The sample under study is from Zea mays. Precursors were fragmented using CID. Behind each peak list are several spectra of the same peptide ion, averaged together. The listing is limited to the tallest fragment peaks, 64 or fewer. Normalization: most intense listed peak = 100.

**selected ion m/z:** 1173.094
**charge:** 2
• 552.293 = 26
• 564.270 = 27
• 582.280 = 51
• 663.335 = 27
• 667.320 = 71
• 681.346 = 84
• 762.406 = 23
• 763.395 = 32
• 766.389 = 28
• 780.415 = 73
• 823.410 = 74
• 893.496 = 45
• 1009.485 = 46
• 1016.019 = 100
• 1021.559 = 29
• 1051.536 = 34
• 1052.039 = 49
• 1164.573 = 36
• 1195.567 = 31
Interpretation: ENAPGIVVLQEWWGVDYEIK (high, 99%)
Formula: C110H161N25O32; Share of listed intensity explained: 100%; Bond coverage: 13 of 19; Residues the ladder does not order: E1-N2, P4-I6, Y17-K20
What each peak is:
552.293: y4+
667.320: y5+
766.389: y6+
823.410: y7+
1009.485: y8+
1195.567: y9+
1016.019: y17++
1051.536: y18++
582.280: b6+
681.346: b7+
780.415: b8+
893.496: b9+
1021.559: b10+
564.270: b6-H2O+
663.335: b7-H2O+
762.406: b8-H2O+
763.395: b8-NH3+
1164.573: p-NH3++
1052.039: y18++ isotope